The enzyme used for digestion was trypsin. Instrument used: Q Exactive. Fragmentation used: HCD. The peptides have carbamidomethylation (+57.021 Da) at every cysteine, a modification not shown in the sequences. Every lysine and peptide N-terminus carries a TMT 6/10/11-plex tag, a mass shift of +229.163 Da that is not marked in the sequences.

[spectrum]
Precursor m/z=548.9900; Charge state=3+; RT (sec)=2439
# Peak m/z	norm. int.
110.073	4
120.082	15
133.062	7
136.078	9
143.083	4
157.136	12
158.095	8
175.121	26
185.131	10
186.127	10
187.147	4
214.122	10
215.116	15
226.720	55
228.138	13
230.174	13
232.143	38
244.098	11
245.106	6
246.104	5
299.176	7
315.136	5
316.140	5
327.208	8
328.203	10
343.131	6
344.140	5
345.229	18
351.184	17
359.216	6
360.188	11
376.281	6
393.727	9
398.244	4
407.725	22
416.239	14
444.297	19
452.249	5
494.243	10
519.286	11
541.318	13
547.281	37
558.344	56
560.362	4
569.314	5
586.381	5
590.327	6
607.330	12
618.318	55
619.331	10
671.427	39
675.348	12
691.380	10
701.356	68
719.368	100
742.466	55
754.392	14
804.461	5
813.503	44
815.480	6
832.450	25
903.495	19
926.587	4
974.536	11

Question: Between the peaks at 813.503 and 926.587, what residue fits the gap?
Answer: The separation is 113.084, consistent with leucine or isoleucine (L/I) at residue mass 113.084.

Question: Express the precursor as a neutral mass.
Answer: Neutral mass = 3 × (m/z − 1.00728) = 1643.948 Da.

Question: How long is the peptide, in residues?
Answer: Residue count: 14.

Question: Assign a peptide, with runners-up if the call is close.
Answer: EGMATLAALNVLGR
Est. probability: 99%
Competing matches: none

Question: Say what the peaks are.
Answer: 143.083 internal AA, 157.136 internal LA-CO, 158.095 y1-NH3, 175.121 y1, 185.131 internal LA, 186.127 internal NV-CO, 214.122 internal NV, 215.116 y2-NH3, 228.138 internal LN, 230.174 intact tag, 232.143 y2, 299.176 internal ALN, 327.208 internal LNV, 328.203 y3-NH3, 345.229 y3, 359.216 b1, 398.244 internal ALNV, 416.239 b2, 444.297 y4, 519.286 a3, 541.318 y5-NH3, 547.281 b3, 558.344 y5, 590.327 a4, 618.318 b4, 619.331 b4 13C, 671.427 y6, 691.380 a5, 701.356 b5-H2O, 719.368 b5, 742.466 y7, 804.461 a6, 813.503 y8, 832.450 b6, 903.495 b7, 926.587 y9, 974.536 b8

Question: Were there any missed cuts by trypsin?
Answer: Missed sites: 0.